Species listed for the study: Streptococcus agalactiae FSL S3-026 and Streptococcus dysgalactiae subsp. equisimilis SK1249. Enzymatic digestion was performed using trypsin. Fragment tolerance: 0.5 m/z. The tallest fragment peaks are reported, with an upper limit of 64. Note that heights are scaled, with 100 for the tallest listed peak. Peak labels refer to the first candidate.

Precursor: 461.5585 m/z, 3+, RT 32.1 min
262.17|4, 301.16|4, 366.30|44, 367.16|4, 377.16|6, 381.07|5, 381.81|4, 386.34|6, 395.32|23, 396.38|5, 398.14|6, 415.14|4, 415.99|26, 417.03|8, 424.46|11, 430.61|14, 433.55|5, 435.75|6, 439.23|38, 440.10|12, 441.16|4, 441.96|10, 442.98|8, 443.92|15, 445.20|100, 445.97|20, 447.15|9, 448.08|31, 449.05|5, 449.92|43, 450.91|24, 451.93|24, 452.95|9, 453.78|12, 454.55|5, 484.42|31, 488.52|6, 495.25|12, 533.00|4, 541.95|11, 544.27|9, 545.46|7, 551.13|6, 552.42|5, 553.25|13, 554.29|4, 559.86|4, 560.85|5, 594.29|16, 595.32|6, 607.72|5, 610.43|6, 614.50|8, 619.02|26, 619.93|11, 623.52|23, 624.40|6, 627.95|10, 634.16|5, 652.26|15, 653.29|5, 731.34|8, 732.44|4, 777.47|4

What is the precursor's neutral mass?
Mass (neutral) 1381.654 Da, computed as (m/z − 1.00728) × 3.

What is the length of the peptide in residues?
The peptide has 11 residues.

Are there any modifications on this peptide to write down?
No, nothing to report.

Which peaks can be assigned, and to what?
495.25: y4+; 594.29: y5+; 731.34: y6+; 366.30: y6++; 484.42: y8++; 541.95: y9++; 623.52: y10++; 301.16: b2+; 652.26: b5+; 395.32: b6++; 445.20: b7++; 619.02: b10++; 398.14: b3-H2O+; 595.32: y5+ 13C; 653.29: b5+ 13C; 732.44: y6+ 13C

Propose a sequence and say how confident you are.
HYDHVHVSFNK
Reliability: 0.99
Close rivals: none in contention

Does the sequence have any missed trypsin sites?
None were missed.

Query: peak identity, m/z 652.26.
m/z 652.26 = b5+; the first 5 residues (HYDHV), charge 1+.

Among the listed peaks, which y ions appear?
y4, y5, y6, y8, y9 and y10.